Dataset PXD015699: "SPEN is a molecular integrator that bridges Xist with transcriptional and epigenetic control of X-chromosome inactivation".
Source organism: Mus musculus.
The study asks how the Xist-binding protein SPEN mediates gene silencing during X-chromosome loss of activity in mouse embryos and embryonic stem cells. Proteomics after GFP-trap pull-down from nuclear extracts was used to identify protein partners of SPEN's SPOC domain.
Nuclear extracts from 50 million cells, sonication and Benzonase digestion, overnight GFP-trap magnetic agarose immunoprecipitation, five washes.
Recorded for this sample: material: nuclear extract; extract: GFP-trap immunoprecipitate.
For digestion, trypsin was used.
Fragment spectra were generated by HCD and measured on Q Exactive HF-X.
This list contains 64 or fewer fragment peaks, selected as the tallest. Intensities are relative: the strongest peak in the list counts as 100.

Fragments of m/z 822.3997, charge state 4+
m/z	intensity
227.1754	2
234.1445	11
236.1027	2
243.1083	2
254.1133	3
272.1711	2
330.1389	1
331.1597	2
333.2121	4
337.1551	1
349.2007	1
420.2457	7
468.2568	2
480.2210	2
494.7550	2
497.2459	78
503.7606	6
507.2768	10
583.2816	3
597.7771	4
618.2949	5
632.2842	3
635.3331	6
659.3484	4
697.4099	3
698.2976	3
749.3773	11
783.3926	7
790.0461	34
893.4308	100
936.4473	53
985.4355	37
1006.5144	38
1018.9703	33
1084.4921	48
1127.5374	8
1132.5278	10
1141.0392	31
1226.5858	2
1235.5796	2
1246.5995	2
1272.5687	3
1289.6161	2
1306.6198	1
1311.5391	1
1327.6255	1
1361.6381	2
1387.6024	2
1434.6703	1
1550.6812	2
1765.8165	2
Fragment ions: 893.4308 (y9) | 1084.4921 (b21^2+) | 1006.5144 (y10) | 1018.9703 (b20^2+) | 1141.0392 (b22^2+) | 749.3773 (y7) | 234.1445 (y2) | 507.2768 (y5) | 1132.5278 (b22-NH3^2+) | 420.2457 (y4) | 635.3331 (y6) | 503.7606 (y10^2+) | 618.2949 (b12^2+) | 333.2121 (y3) | 494.7550 (y10-H2O^2+) | 331.1597 (b3) | 243.1083 (internal NQ) | 1765.8165 (b17) | 227.1754 (internal LL) | 1235.5796 (b12) | 330.1389 (internal SNQ)
Hits:
* SKDSSNSTLDLSGSRETPSSMLLGSNQSSVSK | highly likely, 90%
Monoisotopic mass: 3285.5631 Da
From protein: Protein kinase C binding protein 1 (Zmynd8, Q80Y82)
Location: 1150-1181
Taxon: Mus musculus
Precursor neutral mass: 3285.570 Da